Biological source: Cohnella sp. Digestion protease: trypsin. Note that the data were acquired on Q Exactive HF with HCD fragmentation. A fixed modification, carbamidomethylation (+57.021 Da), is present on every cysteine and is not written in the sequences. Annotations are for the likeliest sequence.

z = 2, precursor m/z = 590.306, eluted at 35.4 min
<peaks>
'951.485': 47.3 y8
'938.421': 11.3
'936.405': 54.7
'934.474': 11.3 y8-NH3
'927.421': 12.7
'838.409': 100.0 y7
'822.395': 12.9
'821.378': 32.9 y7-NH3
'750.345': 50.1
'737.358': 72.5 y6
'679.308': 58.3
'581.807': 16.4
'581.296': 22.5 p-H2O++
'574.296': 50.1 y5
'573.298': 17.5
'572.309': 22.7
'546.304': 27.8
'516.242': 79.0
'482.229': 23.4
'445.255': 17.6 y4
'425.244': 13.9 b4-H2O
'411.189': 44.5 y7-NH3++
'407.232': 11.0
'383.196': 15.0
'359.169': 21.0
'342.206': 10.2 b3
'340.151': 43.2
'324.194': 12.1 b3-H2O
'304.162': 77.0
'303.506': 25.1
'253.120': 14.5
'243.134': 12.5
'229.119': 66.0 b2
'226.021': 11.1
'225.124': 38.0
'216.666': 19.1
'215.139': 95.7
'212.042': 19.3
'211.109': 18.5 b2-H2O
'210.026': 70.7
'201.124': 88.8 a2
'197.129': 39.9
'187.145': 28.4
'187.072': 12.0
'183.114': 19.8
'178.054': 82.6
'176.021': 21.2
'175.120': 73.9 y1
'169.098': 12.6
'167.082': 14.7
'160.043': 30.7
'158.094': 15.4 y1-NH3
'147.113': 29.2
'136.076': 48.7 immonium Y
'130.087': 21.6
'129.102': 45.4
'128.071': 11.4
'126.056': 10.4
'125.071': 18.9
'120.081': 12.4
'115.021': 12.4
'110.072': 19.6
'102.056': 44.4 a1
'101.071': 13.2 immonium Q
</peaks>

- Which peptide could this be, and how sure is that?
  EVITYEQAAR
Conf.: secure, 99%

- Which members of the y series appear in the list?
  y1, y4, y5, y6, y7 and y8.

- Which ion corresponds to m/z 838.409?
  m/z 838.409 corresponds to y7, i.e. the last 7 residues (TYEQAAR), charge 1+.